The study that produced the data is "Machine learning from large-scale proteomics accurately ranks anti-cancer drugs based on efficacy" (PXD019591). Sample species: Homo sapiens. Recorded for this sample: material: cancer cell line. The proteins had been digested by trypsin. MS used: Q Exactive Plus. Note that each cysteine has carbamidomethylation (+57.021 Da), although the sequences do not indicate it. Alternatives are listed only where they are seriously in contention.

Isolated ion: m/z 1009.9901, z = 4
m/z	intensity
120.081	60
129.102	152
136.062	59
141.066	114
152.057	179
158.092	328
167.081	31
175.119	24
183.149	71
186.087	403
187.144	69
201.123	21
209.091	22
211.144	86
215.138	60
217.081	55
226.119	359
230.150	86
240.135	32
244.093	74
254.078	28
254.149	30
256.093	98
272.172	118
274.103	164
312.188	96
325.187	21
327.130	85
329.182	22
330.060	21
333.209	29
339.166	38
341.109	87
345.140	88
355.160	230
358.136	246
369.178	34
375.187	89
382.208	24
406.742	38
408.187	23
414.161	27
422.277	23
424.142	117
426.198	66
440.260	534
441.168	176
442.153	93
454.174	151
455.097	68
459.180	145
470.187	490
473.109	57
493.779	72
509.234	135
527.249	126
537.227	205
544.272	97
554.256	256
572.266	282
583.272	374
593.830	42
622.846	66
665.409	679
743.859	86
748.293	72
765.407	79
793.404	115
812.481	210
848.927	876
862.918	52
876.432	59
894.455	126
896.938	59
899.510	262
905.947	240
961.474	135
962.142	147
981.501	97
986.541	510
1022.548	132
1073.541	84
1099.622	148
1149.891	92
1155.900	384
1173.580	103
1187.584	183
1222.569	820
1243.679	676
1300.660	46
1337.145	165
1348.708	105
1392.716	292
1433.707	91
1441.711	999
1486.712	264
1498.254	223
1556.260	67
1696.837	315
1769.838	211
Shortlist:
1. NAGDTLPQEDLPLTKPEMFENPLY[Phospho]GSLSSFPKPAPR | 0.99
Mods: phosphorylation on Y24; Elemental formula: C178H275N44O59PS; Theoretical neutral mass: 4035.9329 Da; Explained intensity: 70%; Cleavages seen: 20 of 35; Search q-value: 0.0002; Source protein: Phosphatidylinositol 3,4,5-trisphosphate 5-phosphatase 1 (INPP5D, Q92835); Species: Homo sapiens
Peaks accounted for: {"imm F": 120.08, "a(2)": 158.09, "y(1)": 175.12, "LP-CO internal": 183.15, "b(2)": 186.09, "TL-CO internal": 187.14, "SL internal": 201.12, "LP internal": 211.14, "TL internal": 215.14, "DT internal": 217.08, "PQ internal": 226.12, "TK internal": 230.15, "EN internal": 244.09, "GDT-H2O internal": 256.09, "y(2)": 272.17, "GDT internal": 274.10, "NPL internal": 325.19, "y(6)²⁺": 333.21, "b(4)-NH3": 341.11, "AGDT internal": 345.14, "PQE internal": 355.16, "b(4)": 358.14, "SLSS internal": 375.19, "y(7)²⁺": 406.74, "y(4)": 440.26, "b(5)-H2O": 441.17, "b(5)-NH3": 442.15, "PLY[Phospho] internal": 454.17, "b(5)": 459.18, "PQED internal": 470.19, "y(9)²⁺": 493.78, "a(6)": 544.27, "b(6)-H2O": 554.26, "b(6)": 572.27, "PQEDL internal": 583.27, "y(11)²⁺": 593.83, "y(6)": 665.41, "y(13)²⁺": 743.86, "PEMFEN internal": 748.29, "y(7)": 812.48, "y(15)²⁺": 848.93, "y(16)-H2O²⁺": 896.94, "y(8)": 899.51, "y(16)²⁺": 905.95, "y(17)-H2O²⁺": 961.47, "y(9)": 986.54, "y(10)": 1099.62, "y(30)³⁺": 1155.90, "y(21)²⁺": 1222.57, "y(12)": 1243.68, "y(23)²⁺": 1337.15, "y(25)-NH3²⁺": 1433.71, "y(13)": 1486.71, "y(27)²⁺": 1556.26, "y(15)": 1696.84}